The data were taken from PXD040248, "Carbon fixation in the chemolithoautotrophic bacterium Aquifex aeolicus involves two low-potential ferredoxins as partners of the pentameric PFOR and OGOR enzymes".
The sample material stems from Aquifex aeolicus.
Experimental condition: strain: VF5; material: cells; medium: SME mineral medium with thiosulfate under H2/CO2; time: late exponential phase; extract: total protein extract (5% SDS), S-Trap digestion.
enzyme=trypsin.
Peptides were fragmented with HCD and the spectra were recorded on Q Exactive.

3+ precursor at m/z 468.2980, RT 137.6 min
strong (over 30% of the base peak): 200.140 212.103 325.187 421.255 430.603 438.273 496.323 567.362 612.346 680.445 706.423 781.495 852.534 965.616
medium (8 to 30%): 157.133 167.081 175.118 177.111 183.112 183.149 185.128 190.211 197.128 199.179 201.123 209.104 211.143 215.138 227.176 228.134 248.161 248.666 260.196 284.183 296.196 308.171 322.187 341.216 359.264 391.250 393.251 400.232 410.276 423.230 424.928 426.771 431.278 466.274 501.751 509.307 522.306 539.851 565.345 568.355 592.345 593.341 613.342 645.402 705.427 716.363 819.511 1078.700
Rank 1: IPNLLATLAHVIK
Assignment confidence: 0.99
PTMs: none
Molecular formula: C66H115N17O16
Theoretical neutral mass: 1401.8708 Da
Precursor error: +1.0 ppm
Protein match: KaiC domain-containing protein (aq_204, O66582)
Protein positions: 150-162
Taxon: Aquifex aeolicus
Neutral mass: 1401.872 Da
Peptide ends: one end was not made by the enzyme
Order not fixed by the main ion series: I12-K13
Peaks accounted for:
* 157.133 = int. LA-CO
* 183.149 = a2
* 185.128 = int. LA
* 197.128 = int. TL-H2O
* 199.179 = int. LL-CO
* 200.140 = int. NL-CO
* 209.104 = int. AH
* 211.143 = b2
* 212.103 = int. PN
* 215.138 = int. TL
* 227.176 = int. LL
* 228.134 = int. NL
* 248.666 = y4²⁺
* 260.196 = y2
* 284.183 = y5²⁺
* 308.171 = int. AHV
* 322.187 = int. LAH
* 325.187 = b3
* 341.216 = int. NLL
* 359.264 = y3
* 391.250 = y7²⁺
* 410.276 = a4
* 421.255 = int. LAHV
* 426.771 = y8²⁺
* 430.603 = y12³⁺
* 438.273 = b4
* 496.323 = y4
* 509.307 = int. PNLLA
* 539.851 = y10²⁺
* 567.362 = y5
* 645.402 = y12²⁺
* 680.445 = y6
* 705.427 = b7-H2O
* 706.423 = b7-NH3
* 781.495 = y7
* 852.534 = y8
* 965.616 = y9
* 1078.700 = y10